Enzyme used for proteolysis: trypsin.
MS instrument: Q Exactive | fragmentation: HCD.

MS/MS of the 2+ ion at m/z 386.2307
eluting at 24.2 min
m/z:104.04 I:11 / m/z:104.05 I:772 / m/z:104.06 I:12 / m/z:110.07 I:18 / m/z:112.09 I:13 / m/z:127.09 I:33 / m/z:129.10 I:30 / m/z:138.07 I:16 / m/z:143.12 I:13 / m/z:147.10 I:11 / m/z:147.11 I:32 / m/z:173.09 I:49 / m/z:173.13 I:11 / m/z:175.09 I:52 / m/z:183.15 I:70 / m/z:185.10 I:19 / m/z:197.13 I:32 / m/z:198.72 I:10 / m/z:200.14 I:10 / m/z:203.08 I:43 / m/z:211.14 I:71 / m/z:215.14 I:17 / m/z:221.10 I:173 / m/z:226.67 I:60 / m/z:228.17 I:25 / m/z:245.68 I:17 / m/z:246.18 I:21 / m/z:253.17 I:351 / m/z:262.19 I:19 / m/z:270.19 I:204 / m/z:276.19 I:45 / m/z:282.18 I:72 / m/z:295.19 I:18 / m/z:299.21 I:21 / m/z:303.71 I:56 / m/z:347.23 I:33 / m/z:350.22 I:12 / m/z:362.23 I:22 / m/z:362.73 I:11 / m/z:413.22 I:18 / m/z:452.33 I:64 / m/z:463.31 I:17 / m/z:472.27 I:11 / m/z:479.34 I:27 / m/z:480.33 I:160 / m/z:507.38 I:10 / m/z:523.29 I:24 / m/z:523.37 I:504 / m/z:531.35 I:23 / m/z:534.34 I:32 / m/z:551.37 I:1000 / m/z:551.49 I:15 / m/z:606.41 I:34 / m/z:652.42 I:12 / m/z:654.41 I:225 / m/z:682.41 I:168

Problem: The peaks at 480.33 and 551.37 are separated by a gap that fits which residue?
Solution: The two peaks differ by 71.04; this matches alanine (A), residue mass 71.04.

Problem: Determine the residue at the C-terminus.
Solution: Alanine, i.e. A.

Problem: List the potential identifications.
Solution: IRPLAMA
Confidence: 90%
Runners-up: none close

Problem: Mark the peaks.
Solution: 551.37 is b5; 104.05 is imm M; 523.37 is a5; 253.17 is b2-NH3; 654.41 is a6; 270.19 is b2; 221.10 is y2; 682.41 is b6; 480.33 is b4; 282.18 is int. PLA; 211.14 is int. PL; 183.15 is int. PL-CO; 452.33 is a4; 276.19 is b5²⁺; 203.08 is y2-H2O; 534.34 is b5-NH3; 413.22 is int. PLAM; 463.31 is b4-NH3; 112.09 is imm R-NH3; 350.22 is b3-NH3

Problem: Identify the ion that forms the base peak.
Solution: m/z 551.37: b5, the first 5 residues (IRPLA), charge 1+.

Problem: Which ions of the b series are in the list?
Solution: b2, b4, b5 and b6.

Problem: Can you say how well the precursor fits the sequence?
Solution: The calculated m/z is 386.2309, so the error is -0.6 ppm.